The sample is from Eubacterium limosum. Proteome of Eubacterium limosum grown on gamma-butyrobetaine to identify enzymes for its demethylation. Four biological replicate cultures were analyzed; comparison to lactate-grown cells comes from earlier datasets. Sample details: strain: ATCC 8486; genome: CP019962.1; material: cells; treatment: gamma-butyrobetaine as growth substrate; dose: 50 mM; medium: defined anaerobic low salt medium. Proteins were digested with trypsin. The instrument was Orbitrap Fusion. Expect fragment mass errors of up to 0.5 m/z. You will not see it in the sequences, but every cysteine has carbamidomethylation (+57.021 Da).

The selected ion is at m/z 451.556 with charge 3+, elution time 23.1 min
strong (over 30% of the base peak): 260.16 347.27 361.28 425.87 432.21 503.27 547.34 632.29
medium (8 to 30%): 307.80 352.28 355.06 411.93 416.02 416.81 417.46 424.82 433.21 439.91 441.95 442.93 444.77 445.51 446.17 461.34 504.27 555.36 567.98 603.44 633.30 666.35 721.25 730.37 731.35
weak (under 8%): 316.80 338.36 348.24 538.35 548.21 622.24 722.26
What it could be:
- FKECGVEAGDIK (99%)
Modified residues: only the fixed ones
Calculated mass: 1351.6442 Da
Matched intensity: 66%
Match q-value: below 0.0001
Order not shown by the fragments: K2-G5, G9-D10, I11-K12
Explained peaks:
425.87  b7²⁺
632.29  y6
547.34  b10²⁺
361.28  b6²⁺
503.27  y5
432.21  y4
260.16  y2
416.81  b7-H2O²⁺
633.30  y6 iso1
721.25  b6
445.51  parent-H2O³⁺
731.35  y7
461.34  b8²⁺
504.27  y5 iso1
433.21  y4 iso1
352.28  b6-H2O²⁺
603.44  y11²⁺
538.35  b10-H2O²⁺
316.80  y6²⁺
722.26  b6 iso1
622.24  b5